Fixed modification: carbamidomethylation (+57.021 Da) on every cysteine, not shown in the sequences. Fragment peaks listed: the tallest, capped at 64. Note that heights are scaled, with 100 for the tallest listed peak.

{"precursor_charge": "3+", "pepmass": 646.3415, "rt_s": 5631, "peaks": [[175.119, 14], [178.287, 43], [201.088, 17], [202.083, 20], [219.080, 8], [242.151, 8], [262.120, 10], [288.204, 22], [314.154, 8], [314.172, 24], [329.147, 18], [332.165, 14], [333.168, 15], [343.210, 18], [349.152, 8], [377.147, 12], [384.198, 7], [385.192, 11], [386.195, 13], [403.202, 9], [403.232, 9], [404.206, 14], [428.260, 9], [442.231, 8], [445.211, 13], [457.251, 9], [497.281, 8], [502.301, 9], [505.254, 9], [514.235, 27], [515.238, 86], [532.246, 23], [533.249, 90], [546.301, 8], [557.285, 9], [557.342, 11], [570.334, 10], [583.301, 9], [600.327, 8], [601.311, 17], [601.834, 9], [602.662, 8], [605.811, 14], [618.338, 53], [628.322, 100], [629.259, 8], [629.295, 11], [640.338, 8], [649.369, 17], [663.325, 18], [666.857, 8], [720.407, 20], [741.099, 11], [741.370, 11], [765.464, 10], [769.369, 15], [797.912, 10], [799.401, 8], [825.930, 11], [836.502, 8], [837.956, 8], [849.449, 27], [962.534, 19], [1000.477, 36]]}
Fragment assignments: y4+ = 629.30, y6+ = 799.40, y9+ = 1000.48, y10++ = 557.29, y11++ = 605.81, y12++ = 663.33, y14++ = 741.37, y15++ = 797.91, b3+ = 242.15, p-H2O+++ = 640.34
Proposed sequence: AGLTLGVDPLGGSGIEYW(+3.99)K [outside chance]
Observed mass: 1936.003 Da

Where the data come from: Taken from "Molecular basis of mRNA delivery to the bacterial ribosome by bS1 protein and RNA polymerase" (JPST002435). Sample source (organism): Escherichia coli. Experimental condition: fraction: peptide SEC fraction 9. Proteolysis was carried out with trypsin. MS instrument: Orbitrap Fusion Lumos | fragmentation: HCD.